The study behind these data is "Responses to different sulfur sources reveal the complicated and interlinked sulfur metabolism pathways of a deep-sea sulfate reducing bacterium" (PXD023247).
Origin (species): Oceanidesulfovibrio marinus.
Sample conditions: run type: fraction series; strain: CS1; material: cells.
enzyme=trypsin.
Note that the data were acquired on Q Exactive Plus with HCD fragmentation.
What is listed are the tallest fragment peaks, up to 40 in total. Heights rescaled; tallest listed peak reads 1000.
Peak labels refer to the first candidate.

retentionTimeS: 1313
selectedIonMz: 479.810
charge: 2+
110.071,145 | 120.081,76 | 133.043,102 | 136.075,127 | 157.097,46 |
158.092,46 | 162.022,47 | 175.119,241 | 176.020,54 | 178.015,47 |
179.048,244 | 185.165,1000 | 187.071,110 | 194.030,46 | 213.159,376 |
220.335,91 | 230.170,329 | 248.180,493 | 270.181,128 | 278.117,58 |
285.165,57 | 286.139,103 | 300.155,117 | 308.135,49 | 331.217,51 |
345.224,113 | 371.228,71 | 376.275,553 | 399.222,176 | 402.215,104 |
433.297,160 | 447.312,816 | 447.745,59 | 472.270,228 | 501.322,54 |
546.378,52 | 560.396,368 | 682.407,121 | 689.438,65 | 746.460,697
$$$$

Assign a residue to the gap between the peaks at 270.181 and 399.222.
Gap 129.041: glutamate (E), residue mass 129.043.

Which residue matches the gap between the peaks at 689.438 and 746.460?
The gap is 57.022, which matches glycine (G), residue mass 57.021.

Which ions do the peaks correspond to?
376.275 y1 +K(+229.16)
447.312 y2 +A
560.396 y3 +I
689.438 y4 +E
345.224 y4(2+)
746.460 y5 +G
213.159 b2 +LV
270.181 b3 +G
399.222 b4 +E
185.165 a2
371.228 a4
157.097 internal VG
187.071 internal GE
286.139 internal VGE
300.155 internal GEI
230.170 tag ion

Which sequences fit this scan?
LVGEIAK(+229.16)
Conf.: secure, 98%

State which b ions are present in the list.
b2, b3 and b4.